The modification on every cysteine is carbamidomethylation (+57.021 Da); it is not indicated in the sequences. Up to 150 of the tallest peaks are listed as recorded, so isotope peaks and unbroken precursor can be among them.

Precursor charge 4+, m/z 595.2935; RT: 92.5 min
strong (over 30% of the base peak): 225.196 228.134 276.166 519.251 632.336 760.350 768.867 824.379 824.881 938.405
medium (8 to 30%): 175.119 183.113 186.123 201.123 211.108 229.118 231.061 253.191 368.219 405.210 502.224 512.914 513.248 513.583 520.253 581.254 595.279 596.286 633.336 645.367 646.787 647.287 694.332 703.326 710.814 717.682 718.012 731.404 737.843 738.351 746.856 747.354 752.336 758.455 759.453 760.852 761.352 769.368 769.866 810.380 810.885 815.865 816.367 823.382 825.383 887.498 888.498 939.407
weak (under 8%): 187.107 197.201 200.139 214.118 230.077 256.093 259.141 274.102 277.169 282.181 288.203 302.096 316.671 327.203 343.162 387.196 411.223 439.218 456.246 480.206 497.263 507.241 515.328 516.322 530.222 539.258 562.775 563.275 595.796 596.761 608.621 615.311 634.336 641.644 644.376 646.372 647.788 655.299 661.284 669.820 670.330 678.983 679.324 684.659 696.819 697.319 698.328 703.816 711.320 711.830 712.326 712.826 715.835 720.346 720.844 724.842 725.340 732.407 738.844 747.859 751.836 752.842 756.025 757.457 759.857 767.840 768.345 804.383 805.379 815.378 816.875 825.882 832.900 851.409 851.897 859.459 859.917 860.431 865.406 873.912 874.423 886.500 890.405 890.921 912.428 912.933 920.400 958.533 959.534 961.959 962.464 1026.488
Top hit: LNVEVDTAPTVDLNQVLNETR with a calcium ion in place of two protons (+37.947 Da); the site is not settled (90%)
From protein: Keratin, type I cuticular Ha4 (KRT34, O76011)
Residues: 209-229
Organism: Homo sapiens
Observed mass: 2377.145 Da
Labelled peaks: 175.119 y1, 276.166 y2, 405.210 y3, 519.251 y4, 632.336 y5, 316.671 y5++, 731.404 y6, 859.459 y7, 669.820 y11++, 720.346 y12++, 768.867 y13++, 804.383 y14++, 912.428 y16++, 961.959 y17++, 1026.488 y18++, 228.134 b2, 327.203 b3, 456.246 b4, 259.141 y2-NH3, 387.196 y3-H2O, 502.224 y4-NH3, 615.311 y5-NH3, 759.857 y13-H2O++, 760.350 y13-NH3++, 211.108 b2-NH3, 439.218 b4-NH3, 200.139 a2, 343.162 NVE internal, 277.169 y2 M+1, 520.253 y4 M+1, 633.336 y5 M+1, 634.336 y5 M+2, 720.844 y12++ M+1, 732.407 y6 M+1, 760.852 y13-NH3++ M+1, 761.352 y13-NH3++ M+2, 769.368 y13++ M+1, 769.866 y13++ M+2, 912.933 y16++ M+1, 962.464 y17++ M+1

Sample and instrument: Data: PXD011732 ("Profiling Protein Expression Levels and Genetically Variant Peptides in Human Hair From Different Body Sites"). Species of origin: Homo sapiens. Proteolysis: trypsin. Fragment spectra were generated by HCD and measured on Q Exactive.